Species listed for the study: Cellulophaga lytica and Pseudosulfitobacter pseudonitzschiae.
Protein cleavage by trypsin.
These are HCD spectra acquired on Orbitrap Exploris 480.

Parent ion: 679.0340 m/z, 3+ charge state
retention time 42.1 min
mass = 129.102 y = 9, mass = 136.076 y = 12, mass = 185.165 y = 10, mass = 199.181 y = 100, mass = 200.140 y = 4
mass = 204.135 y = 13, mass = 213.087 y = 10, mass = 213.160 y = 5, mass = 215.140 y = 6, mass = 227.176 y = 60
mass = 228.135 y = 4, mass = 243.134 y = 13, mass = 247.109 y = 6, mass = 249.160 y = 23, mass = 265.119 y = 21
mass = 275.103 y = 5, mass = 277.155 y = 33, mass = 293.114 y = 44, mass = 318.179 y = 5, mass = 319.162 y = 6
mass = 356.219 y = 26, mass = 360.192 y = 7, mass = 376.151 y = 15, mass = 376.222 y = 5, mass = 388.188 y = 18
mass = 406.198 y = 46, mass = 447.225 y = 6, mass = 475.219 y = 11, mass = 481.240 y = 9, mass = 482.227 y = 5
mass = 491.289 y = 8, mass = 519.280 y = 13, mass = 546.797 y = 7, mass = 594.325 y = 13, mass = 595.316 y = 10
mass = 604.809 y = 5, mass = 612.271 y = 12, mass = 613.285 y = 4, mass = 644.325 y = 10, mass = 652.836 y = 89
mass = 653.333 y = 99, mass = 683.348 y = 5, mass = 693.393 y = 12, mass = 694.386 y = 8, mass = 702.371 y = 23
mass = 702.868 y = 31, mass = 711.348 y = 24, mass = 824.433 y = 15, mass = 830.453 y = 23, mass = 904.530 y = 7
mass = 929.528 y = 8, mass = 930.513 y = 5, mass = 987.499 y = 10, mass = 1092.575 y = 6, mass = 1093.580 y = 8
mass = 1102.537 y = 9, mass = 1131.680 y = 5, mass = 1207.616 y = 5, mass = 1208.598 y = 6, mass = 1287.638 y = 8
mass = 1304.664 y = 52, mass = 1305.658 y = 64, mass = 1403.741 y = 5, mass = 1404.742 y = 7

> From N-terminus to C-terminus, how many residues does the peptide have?
A total of 17 residues.

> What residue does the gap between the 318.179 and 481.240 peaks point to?
The gap comes to 163.061. The residue that fits is tyrosine (Y), residue mass 163.063.

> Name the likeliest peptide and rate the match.
LLEYIVPDYVHVLYNGK
Probability correct: 0.99
Competing matches: none in contention

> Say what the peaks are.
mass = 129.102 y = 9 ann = y1-H2O, mass = 136.076 y = 12 ann = immonium Y, mass = 185.165 y = 10 ann = IV-CO internal, mass = 199.181 y = 100 ann = a2, mass = 200.140 y = 4 ann = n/a
mass = 204.135 y = 13 ann = y2, mass = 213.087 y = 10 ann = PD internal, mass = 213.160 y = 5 ann = IV internal, mass = 215.140 y = 6 ann = LE-CO internal, mass = 227.176 y = 60 ann = b2
mass = 228.135 y = 4 ann = n/a, mass = 243.134 y = 13 ann = LE internal, mass = 247.109 y = 6 ann = n/a, mass = 249.160 y = 23 ann = YI-CO internal, mass = 265.119 y = 21 ann = EY-CO internal
mass = 275.103 y = 5 ann = EY-H2O internal, mass = 277.155 y = 33 ann = YI internal, mass = 293.114 y = 44 ann = EY internal, mass = 318.179 y = 5 ann = y3, mass = 319.162 y = 6 ann = n/a
mass = 356.219 y = 26 ann = b3, mass = 360.192 y = 7 ann = n/a, mass = 376.151 y = 15 ann = PDY internal, mass = 376.222 y = 5 ann = YIV internal, mass = 388.188 y = 18 ann = LEY-H2O internal
mass = 406.198 y = 46 ann = LEY internal, mass = 447.225 y = 6 ann = n/a, mass = 475.219 y = 11 ann = VPDY internal, mass = 481.240 y = 9 ann = y4, mass = 482.227 y = 5 ann = n/a
mass = 491.289 y = 8 ann = a4, mass = 519.280 y = 13 ann = b4, mass = 546.797 y = 7 ann = y9++, mass = 594.325 y = 13 ann = y5, mass = 595.316 y = 10 ann = n/a
mass = 604.809 y = 5 ann = n/a, mass = 612.271 y = 12 ann = n/a, mass = 613.285 y = 4 ann = n/a, mass = 644.325 y = 10 ann = y11-NH3++, mass = 652.836 y = 89 ann = y11++
mass = 653.333 y = 99 ann = y11++ iso1, mass = 683.348 y = 5 ann = n/a, mass = 693.393 y = 12 ann = y6, mass = 694.386 y = 8 ann = n/a, mass = 702.371 y = 23 ann = y12++
mass = 702.868 y = 31 ann = y12++ iso1, mass = 711.348 y = 24 ann = PDYVHV internal, mass = 824.433 y = 15 ann = n/a, mass = 830.453 y = 23 ann = y7, mass = 904.530 y = 7 ann = n/a
mass = 929.528 y = 8 ann = y8, mass = 930.513 y = 5 ann = n/a, mass = 987.499 y = 10 ann = n/a, mass = 1092.575 y = 6 ann = y9, mass = 1093.580 y = 8 ann = n/a
mass = 1102.537 y = 9 ann = n/a, mass = 1131.680 y = 5 ann = n/a, mass = 1207.616 y = 5 ann = y10, mass = 1208.598 y = 6 ann = n/a, mass = 1287.638 y = 8 ann = y11-NH3
mass = 1304.664 y = 52 ann = y11, mass = 1305.658 y = 64 ann = y11 iso1, mass = 1403.741 y = 5 ann = y12, mass = 1404.742 y = 7 ann = y12 iso1

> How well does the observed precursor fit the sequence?
Referenced to the computed m/z of 679.0348, the error is -1.2 ppm.

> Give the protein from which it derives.
FeS assembly ATPase SufC (Celly_1514, F0R9K6, Cellulophaga lytica), residues 207 to 223.

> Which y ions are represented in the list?
y2, y3, y4, y5, y6, y7, y8, y9, y10, y11 and y12.